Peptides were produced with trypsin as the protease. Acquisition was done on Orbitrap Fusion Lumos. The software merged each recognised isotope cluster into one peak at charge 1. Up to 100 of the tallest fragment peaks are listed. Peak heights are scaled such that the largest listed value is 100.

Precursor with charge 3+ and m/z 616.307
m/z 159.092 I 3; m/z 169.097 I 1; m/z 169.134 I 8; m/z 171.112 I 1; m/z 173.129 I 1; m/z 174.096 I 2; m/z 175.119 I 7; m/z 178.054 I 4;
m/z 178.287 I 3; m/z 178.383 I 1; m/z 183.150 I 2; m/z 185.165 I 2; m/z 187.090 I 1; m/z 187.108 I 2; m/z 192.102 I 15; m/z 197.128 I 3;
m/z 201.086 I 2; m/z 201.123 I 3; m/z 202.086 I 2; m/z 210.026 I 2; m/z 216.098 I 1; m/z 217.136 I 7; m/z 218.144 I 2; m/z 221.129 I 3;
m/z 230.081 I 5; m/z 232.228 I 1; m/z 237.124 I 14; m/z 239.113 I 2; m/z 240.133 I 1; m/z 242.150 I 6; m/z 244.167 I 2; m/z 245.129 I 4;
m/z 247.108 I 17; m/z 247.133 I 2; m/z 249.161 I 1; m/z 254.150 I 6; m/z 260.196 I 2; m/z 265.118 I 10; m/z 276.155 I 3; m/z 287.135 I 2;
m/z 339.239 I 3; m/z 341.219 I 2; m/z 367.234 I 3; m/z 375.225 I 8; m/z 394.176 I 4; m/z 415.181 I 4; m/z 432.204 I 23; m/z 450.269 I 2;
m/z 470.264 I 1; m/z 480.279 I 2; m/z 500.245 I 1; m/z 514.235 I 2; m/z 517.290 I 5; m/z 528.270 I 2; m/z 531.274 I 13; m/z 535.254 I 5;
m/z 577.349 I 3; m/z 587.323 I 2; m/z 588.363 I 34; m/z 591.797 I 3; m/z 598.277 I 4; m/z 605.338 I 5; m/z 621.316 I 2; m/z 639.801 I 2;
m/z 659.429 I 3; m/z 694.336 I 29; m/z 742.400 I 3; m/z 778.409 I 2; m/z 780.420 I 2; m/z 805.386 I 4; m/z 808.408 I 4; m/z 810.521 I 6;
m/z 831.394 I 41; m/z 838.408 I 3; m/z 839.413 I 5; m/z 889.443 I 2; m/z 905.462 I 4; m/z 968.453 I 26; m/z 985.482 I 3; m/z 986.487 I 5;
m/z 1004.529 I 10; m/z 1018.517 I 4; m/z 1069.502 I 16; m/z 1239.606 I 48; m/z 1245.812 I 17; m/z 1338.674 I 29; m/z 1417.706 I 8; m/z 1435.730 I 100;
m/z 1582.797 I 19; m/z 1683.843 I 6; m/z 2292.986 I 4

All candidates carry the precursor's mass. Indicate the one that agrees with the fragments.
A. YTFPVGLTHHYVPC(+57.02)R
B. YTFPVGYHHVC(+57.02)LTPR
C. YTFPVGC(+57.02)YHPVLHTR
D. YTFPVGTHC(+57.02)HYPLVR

YTFPVGLTHHYVPC(+57.02)R, candidate A. b and y ion matches: 16 for A, 8 for B, 8 for C and 8 for D.

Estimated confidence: 0.99
Annotation: 1435.73 = y12+, 1239.61 = y10+, 831.39 = y6+, 694.34 = y5+, 1338.67 = y11+, 968.45 = y7+, 432.20 = y3+, 1582.80 = y13+, 247.11 = b2-H2O+, 1069.50 = y8+, 237.12 = a2+, 531.27 = y4+, 265.12 = b2+, 1417.71 = y12-H2O+, 169.13 = int(PV-CO), 175.12 = y1+, 217.14 = int(FP-CO), 1683.84 = y14+, 254.15 = int(PVG), 535.25 = y8++, 605.34 = int(PVGLTH), 245.13 = int(FP), 394.18 = b3-H2O+, 415.18 = y3-NH3+, 197.13 = int(PV), 591.80 = y9++, 367.23 = int(PVGL), 778.41 = b7+, 528.27 = y13+++, 239.11 = int(TH), 171.11 = int(GL)